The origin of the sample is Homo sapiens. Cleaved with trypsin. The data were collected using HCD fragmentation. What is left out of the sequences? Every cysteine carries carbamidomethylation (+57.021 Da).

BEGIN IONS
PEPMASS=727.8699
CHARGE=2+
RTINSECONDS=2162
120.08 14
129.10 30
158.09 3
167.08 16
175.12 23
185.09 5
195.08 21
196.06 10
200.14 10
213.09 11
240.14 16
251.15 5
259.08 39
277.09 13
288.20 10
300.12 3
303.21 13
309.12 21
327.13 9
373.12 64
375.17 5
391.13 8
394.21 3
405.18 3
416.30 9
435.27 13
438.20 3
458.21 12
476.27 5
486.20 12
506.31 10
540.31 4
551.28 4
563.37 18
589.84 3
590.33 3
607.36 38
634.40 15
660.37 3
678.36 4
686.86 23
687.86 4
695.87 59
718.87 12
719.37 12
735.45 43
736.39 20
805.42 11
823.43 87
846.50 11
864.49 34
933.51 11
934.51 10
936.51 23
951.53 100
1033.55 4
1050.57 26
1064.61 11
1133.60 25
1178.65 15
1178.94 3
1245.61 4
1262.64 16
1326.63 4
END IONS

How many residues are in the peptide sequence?
12 amino acid residues.

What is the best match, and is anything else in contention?
EM(ox)NLSETAFIRK - 99%

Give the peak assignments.
951.53 y(8) | 373.12 b(3)-18 | 695.87 prec-64(2+) | 735.45 y(6) | 259.08 b(2)-18 | 864.49 y(7) | 129.10 y(1)-18 | 563.37 y(4) | 1178.65 y(10) | 634.40 y(5) | 120.08 imm. F | 277.09 b(2) | 303.21 y(2) | 719.37 prec-18(2+) isotope | 486.20 b(4)-18 | 718.87 prec-18(2+) | 1064.61 y(9) | 933.51 y(8)-18 | 213.09 b(2)-64 | 934.51 y(8)-17 | 416.30 y(3) | 327.13 b(3)-64 | 391.13 b(3) | 375.17 int M(ox)NL | 476.27 y(8)(2+) | 589.84 y(10)(2+)

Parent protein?
Phenazine biosynthesis-like domain-containing protein (PBLD, P30039), residues 41 to 52.

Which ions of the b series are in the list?
b2 and b3.

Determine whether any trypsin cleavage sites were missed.
Yes: after R11 (1 in all).

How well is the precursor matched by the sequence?
The error is +1.2 ppm relative to the theoretical m/z of 727.8690.